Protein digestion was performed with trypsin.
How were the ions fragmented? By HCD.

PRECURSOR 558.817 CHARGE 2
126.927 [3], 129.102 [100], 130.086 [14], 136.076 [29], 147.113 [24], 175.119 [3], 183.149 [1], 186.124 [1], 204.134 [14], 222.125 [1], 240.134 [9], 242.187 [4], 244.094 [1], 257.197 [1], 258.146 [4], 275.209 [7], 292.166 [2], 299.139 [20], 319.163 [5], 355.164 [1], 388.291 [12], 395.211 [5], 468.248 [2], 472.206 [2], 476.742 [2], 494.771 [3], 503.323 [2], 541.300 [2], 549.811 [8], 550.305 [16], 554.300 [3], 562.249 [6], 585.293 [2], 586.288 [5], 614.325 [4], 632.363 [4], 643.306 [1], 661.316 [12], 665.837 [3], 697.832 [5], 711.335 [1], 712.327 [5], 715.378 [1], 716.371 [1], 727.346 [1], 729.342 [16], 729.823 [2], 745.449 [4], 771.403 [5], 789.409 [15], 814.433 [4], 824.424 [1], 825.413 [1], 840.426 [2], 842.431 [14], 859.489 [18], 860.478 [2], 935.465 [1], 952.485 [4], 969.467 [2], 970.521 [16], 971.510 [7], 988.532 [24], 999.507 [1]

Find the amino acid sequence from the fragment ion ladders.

With m/z 558.817 and charge 2+, the precursor has a neutral mass of 1115.619 Da.

y series, reading in from the C-terminus, initial value water plus a proton (19.018):
y1 147.113: +128.095 = K
y2 275.209: +128.096 = K
y3 388.291: +113.082 = L/I
y4 503.323: +115.032 = D
y5 632.363: +129.040 = E
y6 745.449: +113.086 = L/I
y7 859.489: +114.040 = N
y8 988.532: +129.043 = E
Step from the final y ion to the whole peptide (MH+): 128.09 = K

We read the b series from the N-terminus, starting from a proton (1.007):
b2 258.146: +257.139 = a gap (could be E + K, or R + T, in either order)
b(n) 614.325: +356.179 = an unassigned stretch
b(n) 729.342: +115.017 = D
b(n) 842.431: +113.089 = L/I
b(n) 970.521: +128.090 = K
What remains between the final b ion and the whole peptide (MH+, less water)? 128.10 = K

Assigned peptide KENLEDLKK, theoretical mass 1115.619 Da. These steps cannot tell L from I.

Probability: 99%
Annotation:
m/z 129.102: y1-H2O
m/z 130.086: y1-NH3
m/z 147.113: y1
m/z 240.134: b2-H2O
m/z 242.187: int(LK)
m/z 244.094: int(EN)
m/z 257.197: y2-H2O
m/z 258.146: b2
m/z 275.209: y2
m/z 355.164: b3-NH3
m/z 388.291: y3
m/z 468.248: b4-NH3
m/z 472.206: int(NLED)
m/z 494.771: y8++
m/z 503.323: y4
m/z 549.811: precursor-H2O++
m/z 550.305: precursor-NH3++
m/z 614.325: b5
m/z 632.363: y5
m/z 711.335: b6-H2O
m/z 712.327: b6-NH3
m/z 729.342: b6
m/z 745.449: y6
m/z 814.433: a7
m/z 824.424: b7-H2O
m/z 842.431: b7
m/z 859.489: y7
m/z 970.521: b8
m/z 971.510: y8-NH3
m/z 988.532: y8